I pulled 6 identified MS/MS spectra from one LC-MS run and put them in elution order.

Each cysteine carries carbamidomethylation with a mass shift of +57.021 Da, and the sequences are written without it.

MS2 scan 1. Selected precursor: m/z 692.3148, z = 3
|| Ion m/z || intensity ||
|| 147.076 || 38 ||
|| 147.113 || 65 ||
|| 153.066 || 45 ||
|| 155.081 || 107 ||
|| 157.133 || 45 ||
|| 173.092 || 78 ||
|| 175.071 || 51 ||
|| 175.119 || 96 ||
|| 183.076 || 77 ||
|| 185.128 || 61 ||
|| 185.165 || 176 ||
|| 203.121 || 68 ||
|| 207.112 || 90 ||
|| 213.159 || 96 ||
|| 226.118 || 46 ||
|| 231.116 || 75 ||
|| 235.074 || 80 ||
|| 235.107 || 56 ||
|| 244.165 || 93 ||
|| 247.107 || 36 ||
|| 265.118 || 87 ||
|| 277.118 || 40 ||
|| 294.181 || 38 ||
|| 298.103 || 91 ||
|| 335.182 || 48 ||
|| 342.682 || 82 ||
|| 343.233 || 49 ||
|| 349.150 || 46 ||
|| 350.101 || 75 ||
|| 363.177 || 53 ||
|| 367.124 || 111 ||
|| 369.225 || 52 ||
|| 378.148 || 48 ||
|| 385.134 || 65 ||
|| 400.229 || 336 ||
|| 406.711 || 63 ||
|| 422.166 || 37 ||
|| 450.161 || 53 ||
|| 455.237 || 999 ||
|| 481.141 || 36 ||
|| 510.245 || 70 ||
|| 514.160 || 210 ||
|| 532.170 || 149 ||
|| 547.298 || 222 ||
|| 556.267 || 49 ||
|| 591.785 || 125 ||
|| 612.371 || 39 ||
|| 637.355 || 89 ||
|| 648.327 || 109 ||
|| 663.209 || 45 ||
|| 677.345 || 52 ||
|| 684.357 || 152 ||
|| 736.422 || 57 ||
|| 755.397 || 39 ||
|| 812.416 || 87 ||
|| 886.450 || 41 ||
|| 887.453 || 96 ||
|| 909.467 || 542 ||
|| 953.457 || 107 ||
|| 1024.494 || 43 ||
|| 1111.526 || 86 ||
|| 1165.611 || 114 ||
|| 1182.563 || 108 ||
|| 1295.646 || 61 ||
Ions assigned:
m/z 175.12: y1 +R
m/z 400.23: y3 +PQ
m/z 547.30: y4 +F
m/z 684.36: y5 +H
m/z 342.68: y5^2+
m/z 755.40: y6 +A
m/z 812.42: y7 +G
m/z 406.71: y7^2+
m/z 909.47: y8 +P
m/z 455.24: y8^2+
m/z 1024.49: y9 +D
m/z 1111.53: y10 +S
m/z 556.27: y10^2+
m/z 1182.56: y11 +A
m/z 591.79: y11^2+
m/z 1295.65: y12 +I
m/z 648.33: y12^2+
m/z 183.08: b2-H2O
m/z 298.10: b3-H2O
m/z 385.13: b4-H2O
m/z 532.17: b5-H2O
m/z 663.21: b6-H2O
m/z 173.09: a2
m/z 155.08: internal-PG
m/z 157.13: internal-IA-CO
m/z 185.13: internal-IA
m/z 185.17: internal-VI-CO
m/z 203.12: internal-MV-CO
m/z 213.16: internal-VI
m/z 226.12: internal-PQ
m/z 231.12: internal-MV
m/z 235.07: internal-SM(ox)
m/z 350.10: internal-DSM(ox)
m/z 363.18: internal-PGAH
m/z 378.15: internal-M(ox)MV
m/z 481.14: internal-DSM(ox)M
m/z 510.25: internal-HFPQ
Putative IDs: {"EADSM(ox)MVIASDPGAHFPQR": 0.95}
Bonds covered: 11 of 18
Precursor neutral mass: 2073.923 Da
Residues whose order the peaks leave open: E1-V7, P17-Q18

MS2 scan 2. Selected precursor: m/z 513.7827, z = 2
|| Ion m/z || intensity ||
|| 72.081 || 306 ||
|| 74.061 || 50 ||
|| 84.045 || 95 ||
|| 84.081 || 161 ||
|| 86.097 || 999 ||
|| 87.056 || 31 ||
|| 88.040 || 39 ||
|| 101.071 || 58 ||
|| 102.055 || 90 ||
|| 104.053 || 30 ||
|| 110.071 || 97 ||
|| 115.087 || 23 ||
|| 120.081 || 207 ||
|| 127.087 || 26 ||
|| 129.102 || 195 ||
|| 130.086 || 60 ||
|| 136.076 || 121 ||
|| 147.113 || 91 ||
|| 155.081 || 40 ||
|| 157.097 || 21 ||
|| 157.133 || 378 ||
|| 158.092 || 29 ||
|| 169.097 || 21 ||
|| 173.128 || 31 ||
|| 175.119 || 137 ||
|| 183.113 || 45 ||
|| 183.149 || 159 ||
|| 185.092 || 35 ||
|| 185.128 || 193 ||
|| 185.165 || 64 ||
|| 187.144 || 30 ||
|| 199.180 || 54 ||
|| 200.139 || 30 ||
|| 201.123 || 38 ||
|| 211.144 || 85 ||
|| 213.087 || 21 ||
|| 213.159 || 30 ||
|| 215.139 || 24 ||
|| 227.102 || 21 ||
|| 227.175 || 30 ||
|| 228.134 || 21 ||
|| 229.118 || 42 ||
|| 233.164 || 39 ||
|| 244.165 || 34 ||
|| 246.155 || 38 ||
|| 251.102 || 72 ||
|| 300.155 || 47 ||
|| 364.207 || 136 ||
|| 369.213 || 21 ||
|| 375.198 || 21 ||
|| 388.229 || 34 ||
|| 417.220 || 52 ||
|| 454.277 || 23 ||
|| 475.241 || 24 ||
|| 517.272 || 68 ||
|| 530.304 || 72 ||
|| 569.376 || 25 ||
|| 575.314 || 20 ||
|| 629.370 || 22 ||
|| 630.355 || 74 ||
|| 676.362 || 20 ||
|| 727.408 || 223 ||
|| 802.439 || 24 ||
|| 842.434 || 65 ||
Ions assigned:
m/z 175.12: y1 +R
m/z 388.23: y3 +NV
m/z 517.27: y4 +E
m/z 630.36: y5 +L
m/z 727.41: y6 +P
m/z 364.21: y6^2+
m/z 842.43: y7 +D
m/z 185.13: b2 +AL
m/z 300.16: b3 +D
m/z 158.09: y1-NH3
m/z 157.13: a2
m/z 183.15: internal-PL-CO
m/z 185.09: internal-DP-CO
m/z 201.12: internal-LD-CO
m/z 211.14: internal-PL
m/z 213.09: internal-DP
m/z 229.12: internal-LD
m/z 72.08: V immonium
m/z 84.05: E-H2O immonium
m/z 86.10: L/I immonium
m/z 87.06: N immonium
m/z 88.04: D immonium
m/z 102.06: E immonium
Putative IDs: {"ALDPLENVR": 0.99}
Bonds covered: 6 of 8
From protein: Argininosuccinate lyase (argH, O26369)
Taxon: Methanothermobacter thermautotrophicus
Precursor neutral mass: 1025.551 Da
Residues whose order the peaks leave open: A1-L2, N7-V8

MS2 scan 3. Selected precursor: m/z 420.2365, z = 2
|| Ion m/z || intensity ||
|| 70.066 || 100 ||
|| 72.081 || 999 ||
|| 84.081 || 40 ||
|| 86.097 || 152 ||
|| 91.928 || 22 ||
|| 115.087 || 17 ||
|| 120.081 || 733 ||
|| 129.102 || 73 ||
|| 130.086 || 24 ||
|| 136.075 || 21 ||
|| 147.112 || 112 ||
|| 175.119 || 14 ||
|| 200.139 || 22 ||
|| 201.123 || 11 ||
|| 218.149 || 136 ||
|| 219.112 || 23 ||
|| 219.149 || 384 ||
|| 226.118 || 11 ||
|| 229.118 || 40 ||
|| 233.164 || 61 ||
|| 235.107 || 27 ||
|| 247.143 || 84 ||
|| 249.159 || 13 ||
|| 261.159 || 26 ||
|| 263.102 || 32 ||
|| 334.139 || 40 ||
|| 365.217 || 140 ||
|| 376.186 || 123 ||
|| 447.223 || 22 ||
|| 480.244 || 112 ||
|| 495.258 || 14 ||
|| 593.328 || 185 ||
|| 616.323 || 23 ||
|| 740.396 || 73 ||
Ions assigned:
m/z 147.11: y1 +K
m/z 218.15: y2 +A
m/z 365.22: y3 +F
m/z 480.24: y4 +D
m/z 593.33: y5 +I
m/z 740.40: y6 +F
m/z 247.14: b2 +VF
m/z 129.10: y1-H2O
m/z 130.09: y1-NH3
m/z 200.14: y2-H2O
m/z 201.12: y2-NH3
m/z 219.15: a2
m/z 219.11: internal-FA
m/z 229.12: internal-ID
m/z 233.16: internal-FI-CO
m/z 235.11: internal-DF-CO
m/z 261.16: internal-FI
m/z 263.10: internal-DF
m/z 334.14: internal-DFA
m/z 376.19: internal-FID
m/z 447.22: internal-IDFA
m/z 72.08: V immonium
m/z 84.08: K-NH3 immonium
m/z 86.10: L/I immonium
m/z 120.08: F immonium
Putative IDs: {"VFIDFAK": 0.99}
Bonds covered: 6 of 6
From protein: Putative Zn-dependent protease (Cst_c15280, L7VK57)
Taxon: Thermoclostridium stercorarium
Precursor neutral mass: 838.458 Da
Residues whose order the peaks leave open: none

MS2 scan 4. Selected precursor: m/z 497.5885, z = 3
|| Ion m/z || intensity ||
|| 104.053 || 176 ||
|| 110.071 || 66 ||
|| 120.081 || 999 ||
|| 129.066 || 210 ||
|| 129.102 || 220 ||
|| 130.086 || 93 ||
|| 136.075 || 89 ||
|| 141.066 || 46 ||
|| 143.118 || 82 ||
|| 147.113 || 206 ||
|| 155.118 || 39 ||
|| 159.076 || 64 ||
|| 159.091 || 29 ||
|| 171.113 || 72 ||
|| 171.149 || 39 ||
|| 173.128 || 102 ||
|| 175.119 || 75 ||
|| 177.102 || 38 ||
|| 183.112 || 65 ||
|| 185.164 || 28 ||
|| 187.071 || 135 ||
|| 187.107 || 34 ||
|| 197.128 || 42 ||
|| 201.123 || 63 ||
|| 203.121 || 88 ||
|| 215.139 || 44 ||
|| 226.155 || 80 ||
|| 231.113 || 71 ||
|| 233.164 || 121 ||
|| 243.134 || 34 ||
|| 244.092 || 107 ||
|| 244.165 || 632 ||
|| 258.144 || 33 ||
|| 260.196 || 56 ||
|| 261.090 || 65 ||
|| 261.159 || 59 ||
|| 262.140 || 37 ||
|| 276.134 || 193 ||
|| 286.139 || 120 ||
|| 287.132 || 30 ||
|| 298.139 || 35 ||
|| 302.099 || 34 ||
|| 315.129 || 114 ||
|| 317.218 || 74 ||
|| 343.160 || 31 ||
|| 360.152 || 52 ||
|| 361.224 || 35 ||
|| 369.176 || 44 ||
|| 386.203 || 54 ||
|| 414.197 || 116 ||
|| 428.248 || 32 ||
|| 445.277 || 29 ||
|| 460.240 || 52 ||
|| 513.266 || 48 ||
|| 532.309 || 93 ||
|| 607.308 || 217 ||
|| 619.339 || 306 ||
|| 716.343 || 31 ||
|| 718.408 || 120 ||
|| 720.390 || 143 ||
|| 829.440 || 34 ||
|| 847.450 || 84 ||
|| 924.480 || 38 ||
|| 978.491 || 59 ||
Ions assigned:
m/z 147.11: y1 +K
m/z 260.20: y2 +L
m/z 317.22: y3 +G
m/z 445.28: y4 +Q
m/z 532.31: y5 +S
m/z 619.34: y6 +S
m/z 718.41: y7 +V
m/z 847.45: y8 +E
m/z 978.49: y9 +M
m/z 129.07: b2 +GA
m/z 244.09: b3 +D
m/z 315.13: b4 +A
m/z 414.20: b5 +V
m/z 513.27: b6 +V
m/z 129.10: y1-H2O
m/z 130.09: y1-NH3
m/z 428.25: y4-NH3
m/z 258.14: y5-NH3^2+
m/z 829.44: y8-H2O
m/z 287.13: a4
m/z 386.20: a5
m/z 286.14: internal-DAV
m/z 360.15: internal-SSQG
m/z 104.05: M immonium
Putative IDs: {"GADAVVMEVSSQGLK": 0.99}
Bonds covered: 13 of 14
From protein: UDP-N-acetylmuramoyl-L-alanyl-D-glutamate--2,6-diaminopimelate ligase (murE, L7VS35)
Taxon: Thermoclostridium stercorarium
Precursor neutral mass: 1489.744 Da
Residues whose order the peaks leave open: G1-A2

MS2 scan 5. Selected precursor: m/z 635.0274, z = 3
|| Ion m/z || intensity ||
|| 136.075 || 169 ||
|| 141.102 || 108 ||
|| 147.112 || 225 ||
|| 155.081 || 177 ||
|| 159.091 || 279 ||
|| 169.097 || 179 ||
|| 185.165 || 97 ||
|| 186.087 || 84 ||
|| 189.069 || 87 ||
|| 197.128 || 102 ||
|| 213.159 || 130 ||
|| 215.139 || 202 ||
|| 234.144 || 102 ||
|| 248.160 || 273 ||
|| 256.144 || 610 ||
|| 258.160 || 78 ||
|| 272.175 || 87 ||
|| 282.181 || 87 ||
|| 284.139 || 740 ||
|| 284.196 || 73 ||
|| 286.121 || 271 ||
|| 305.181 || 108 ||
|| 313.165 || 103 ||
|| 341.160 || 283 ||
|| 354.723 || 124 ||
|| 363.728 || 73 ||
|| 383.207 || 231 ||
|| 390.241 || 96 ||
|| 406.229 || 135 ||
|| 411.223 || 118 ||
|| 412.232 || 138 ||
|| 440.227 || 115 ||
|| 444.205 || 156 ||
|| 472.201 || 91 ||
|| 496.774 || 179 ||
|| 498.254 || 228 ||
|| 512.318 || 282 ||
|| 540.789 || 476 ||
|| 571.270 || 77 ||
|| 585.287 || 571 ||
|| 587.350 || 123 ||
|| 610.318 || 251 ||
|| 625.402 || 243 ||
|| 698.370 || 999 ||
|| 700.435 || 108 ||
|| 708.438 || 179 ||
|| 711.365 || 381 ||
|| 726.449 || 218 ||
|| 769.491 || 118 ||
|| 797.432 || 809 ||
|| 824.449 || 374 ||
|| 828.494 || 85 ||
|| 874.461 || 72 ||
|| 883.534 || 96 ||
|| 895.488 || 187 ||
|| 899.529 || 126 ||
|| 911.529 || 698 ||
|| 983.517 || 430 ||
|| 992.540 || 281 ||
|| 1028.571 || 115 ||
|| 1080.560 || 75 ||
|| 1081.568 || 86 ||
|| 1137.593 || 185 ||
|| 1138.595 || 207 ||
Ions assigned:
m/z 147.11: y1 +K
m/z 234.14: y2 +S
m/z 305.18: y3 +A
m/z 406.23: y4 +T
m/z 610.32: y6 +GF
m/z 711.37: y7 +T
m/z 824.45: y8 +L
m/z 895.49: y9 +A
m/z 992.54: y10 +P
m/z 496.77: y10^2+
m/z 512.32: b4
m/z 625.40: b5 +I
m/z 726.45: b6 +T
m/z 363.73: b6^2+
m/z 911.53: b8 +AN
m/z 708.44: b6-H2O
m/z 354.72: b6-H2O^2+
m/z 390.24: b7-H2O^2+
m/z 883.53: a8
m/z 282.18: internal-PAL
Putative IDs: {"RLIEITANPALTGFTASK": 0.99}
Bonds covered: 12 of 17
From protein: Xylulose kinase (xylB1, L7VMM9)
Taxon: Thermoclostridium stercorarium
Precursor neutral mass: 1902.060 Da
Residues whose order the peaks leave open: R1-E4, A7-N8, G13-F14

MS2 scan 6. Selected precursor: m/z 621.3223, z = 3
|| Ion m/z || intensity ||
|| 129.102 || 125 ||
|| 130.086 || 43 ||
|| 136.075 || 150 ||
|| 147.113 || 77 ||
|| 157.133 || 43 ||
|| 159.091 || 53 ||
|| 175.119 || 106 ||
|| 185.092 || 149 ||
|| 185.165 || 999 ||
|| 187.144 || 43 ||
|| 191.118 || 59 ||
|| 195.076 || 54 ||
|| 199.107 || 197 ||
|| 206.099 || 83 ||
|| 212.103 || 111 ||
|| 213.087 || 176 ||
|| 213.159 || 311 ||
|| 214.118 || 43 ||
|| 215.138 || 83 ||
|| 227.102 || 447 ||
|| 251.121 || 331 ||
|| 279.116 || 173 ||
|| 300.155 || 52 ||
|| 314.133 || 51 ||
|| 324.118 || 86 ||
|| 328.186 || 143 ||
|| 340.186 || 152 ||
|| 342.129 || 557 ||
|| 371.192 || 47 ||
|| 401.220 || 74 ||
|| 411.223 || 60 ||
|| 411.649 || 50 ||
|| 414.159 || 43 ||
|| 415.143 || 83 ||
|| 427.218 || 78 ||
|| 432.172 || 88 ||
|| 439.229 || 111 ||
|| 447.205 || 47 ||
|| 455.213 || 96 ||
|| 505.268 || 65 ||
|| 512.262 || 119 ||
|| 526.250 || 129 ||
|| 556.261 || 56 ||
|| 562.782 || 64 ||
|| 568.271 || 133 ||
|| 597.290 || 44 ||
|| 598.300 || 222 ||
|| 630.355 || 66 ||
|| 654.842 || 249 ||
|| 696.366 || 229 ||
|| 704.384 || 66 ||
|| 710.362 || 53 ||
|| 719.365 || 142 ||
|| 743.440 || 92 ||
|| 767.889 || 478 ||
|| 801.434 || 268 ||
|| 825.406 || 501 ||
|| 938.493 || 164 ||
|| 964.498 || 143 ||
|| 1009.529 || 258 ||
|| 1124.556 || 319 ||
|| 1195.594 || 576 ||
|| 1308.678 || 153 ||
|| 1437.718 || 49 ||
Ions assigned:
m/z 175.12: y1 +R
m/z 439.23: y3 +TY
m/z 568.27: y4 +E
m/z 696.37: y5 +K
m/z 825.41: y6 +E
m/z 938.49: y7 +I
m/z 1009.53: y8 +A
m/z 505.27: y8^2+
m/z 1124.56: y9 +D
m/z 562.78: y9^2+
m/z 1195.59: y10 +A
m/z 598.30: y10^2+
m/z 1308.68: y11 +I
m/z 654.84: y11^2+
m/z 1437.72: y12 +E
m/z 719.37: y12^2+
m/z 767.89: y13^2+ +P
m/z 512.26: y13^3+
m/z 213.16: b2 +LV
m/z 328.19: b3 +D
m/z 710.36: y12-H2O^2+
m/z 185.17: a2
m/z 185.09: internal-DP-CO
m/z 199.11: internal-PE-CO
m/z 213.09: internal-DP
m/z 227.10: internal-PE
m/z 300.16: internal-IAD
m/z 324.12: internal-DPE-H2O
m/z 340.19: internal-PEI
m/z 342.13: internal-DPE
m/z 371.19: internal-IADA
m/z 411.22: internal-PEIA
m/z 455.21: internal-DPEI
m/z 526.25: internal-PEIAD
m/z 597.29: internal-PEIADA
m/z 136.08: Y immonium
Putative IDs: {"LVDPEIADAIEKETYR": 0.99}
Bonds covered: 13 of 15
From protein: Serine hydroxymethyltransferase (glyA, F4LR98)
Taxon: Tepidanaerobacter acetatoxydans
Precursor neutral mass: 1860.945 Da
Residues whose order the peaks leave open: L1-V2, T14-Y15

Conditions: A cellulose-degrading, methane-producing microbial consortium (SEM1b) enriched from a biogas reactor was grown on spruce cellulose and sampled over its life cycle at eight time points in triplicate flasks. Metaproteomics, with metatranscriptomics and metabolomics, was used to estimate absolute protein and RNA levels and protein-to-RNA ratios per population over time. Digestion was done with trypsin. The instrument in this experiment was Q Exactive; ions were fragmented by HCD.